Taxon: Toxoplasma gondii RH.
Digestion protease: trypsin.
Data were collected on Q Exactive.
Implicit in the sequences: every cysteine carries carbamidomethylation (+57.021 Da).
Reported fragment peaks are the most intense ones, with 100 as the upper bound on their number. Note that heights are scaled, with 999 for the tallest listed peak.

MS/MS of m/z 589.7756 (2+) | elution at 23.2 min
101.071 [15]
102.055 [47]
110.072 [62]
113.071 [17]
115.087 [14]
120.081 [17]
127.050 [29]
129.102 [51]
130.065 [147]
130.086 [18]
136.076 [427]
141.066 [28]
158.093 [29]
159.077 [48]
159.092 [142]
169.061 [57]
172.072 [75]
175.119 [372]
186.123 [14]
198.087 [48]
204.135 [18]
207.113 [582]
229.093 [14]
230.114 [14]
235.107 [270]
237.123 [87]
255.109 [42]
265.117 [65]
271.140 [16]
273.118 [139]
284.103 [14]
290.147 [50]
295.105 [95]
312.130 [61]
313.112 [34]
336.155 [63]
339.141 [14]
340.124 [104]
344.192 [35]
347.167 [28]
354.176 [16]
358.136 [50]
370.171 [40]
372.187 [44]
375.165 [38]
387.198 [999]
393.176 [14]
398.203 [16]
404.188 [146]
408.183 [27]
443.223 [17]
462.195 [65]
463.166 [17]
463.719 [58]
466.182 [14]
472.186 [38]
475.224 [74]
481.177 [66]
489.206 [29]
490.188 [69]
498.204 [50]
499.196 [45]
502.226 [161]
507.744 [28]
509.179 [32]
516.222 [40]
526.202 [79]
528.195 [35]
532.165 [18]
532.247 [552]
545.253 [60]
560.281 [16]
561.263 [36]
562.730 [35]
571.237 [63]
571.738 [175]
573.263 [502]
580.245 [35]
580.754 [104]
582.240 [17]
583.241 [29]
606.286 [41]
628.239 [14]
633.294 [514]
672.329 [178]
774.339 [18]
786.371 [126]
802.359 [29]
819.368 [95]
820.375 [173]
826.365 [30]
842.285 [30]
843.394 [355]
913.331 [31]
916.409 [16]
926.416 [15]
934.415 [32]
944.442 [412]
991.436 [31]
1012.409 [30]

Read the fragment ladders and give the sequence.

The precursor at m/z 589.7756, charge 2+, has a neutral mass of 1177.537 Da.

y series, read from the C-terminus, starting from water plus a proton (19.018):
y1 175.119: +156.101 = R
y2 290.147: +115.028 = D
y3 387.198: +97.051 = P
y4 502.226: +115.028 = D
y5 573.263: +71.037 = A
y6 672.329: +99.066 = V
y7 786.371: +114.042 = N
y8 843.394: +57.023 = G
y9 944.442: +101.048 = T
Interval from the last y ion to the full peptide (MH+): 234.10 = a gap that may be A + Y, or F + S, or H + P (this step gives no order)

b series read N-terminus first; origin at a proton (1.007):
b2 235.107: +234.100 = a gap that may be A + Y, or F + S, or H + P (this step gives no order)
b3 336.155: +101.048 = T
b4 393.176: +57.021 = G
b6 606.286: +213.110 = a gap that may be G + R, or N + V (this step gives no order)

Partial sequence: [234.100]TGNVADPDR.

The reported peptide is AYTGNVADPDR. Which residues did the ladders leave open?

The gap of 234.100 is AY, calculated 234.100.
Total: 1177.536 Da calculated, 1177.537 Da from the precursor.

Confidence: 99%
What each peak is:
imm Y: 136.08
TG-18 internal: 141.07
y1-17: 158.09
TG internal: 159.08
GN internal: 172.07
y1: 175.12
a2: 207.11
b2: 235.11
YT-28 internal: 237.12
YT internal: 265.12
GNV internal: 271.14
y2-17: 273.12
y2: 290.15
b3: 336.16
y3-17: 370.17
TGNV internal: 372.19
b4-18: 375.17
y3: 387.20
b4: 393.18
y9-18^2: 463.72
b5-18: 489.21
b5-17: 490.19
y4: 502.23
y10-18^2: 545.25
y5: 573.26
b6: 606.29
y6: 672.33
b8-18: 774.34
y7: 786.37
y8-17: 826.37
y8: 843.39
y9: 944.44